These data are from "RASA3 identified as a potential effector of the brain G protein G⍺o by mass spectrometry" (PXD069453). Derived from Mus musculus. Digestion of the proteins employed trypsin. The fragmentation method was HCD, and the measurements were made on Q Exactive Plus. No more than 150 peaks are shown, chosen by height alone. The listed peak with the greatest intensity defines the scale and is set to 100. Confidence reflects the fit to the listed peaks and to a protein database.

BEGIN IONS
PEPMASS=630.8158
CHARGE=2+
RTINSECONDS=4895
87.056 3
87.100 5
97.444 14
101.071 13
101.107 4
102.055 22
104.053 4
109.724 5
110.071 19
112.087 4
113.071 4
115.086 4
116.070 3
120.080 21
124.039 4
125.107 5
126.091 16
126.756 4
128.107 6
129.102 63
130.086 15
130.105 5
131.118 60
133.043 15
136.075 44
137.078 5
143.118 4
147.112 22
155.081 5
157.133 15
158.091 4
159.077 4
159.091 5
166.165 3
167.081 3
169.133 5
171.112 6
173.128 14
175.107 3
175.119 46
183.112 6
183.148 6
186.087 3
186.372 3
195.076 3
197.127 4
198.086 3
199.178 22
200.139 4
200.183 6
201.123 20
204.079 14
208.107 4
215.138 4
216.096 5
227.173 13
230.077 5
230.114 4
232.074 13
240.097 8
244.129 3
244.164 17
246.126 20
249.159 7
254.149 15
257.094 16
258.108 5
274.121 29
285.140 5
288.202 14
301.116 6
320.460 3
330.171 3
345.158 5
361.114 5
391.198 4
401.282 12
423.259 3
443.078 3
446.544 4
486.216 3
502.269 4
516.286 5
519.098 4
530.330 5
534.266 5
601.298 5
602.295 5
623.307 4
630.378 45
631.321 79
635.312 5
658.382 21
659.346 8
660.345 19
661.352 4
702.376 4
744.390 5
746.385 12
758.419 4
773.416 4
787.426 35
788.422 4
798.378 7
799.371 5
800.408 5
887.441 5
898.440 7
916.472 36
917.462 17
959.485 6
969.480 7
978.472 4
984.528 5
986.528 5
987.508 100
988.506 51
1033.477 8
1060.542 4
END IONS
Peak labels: 987.508: y8, 988.506: y8 13C, 175.119: y1, 916.472: y7, 787.426: y6, 274.121: b2, 102.055: imm. E, 658.382: y5, 246.126: a2, 133.043: imm. C(cam), 288.202: y2, 101.071: imm. Q, 401.282: y3, 361.114: internal-C(cam)AE, 530.330: y4, 345.158: b3, 158.091: y1-NH3, 112.087: imm. R-NH3, 788.422: y6 13C
Leading candidate: LC(cam)AEEQELLR [0.99]
Share of listed intensity explained: 32%
Cleavages seen: 8 of 9
Protein match: Cell division cycle protein 16 homolog (Cdc16, Q8R349)
Protein's organism: Mus musculus
Neutral mass: 1259.617 Da
Residues whose order the peaks leave open: L1-C2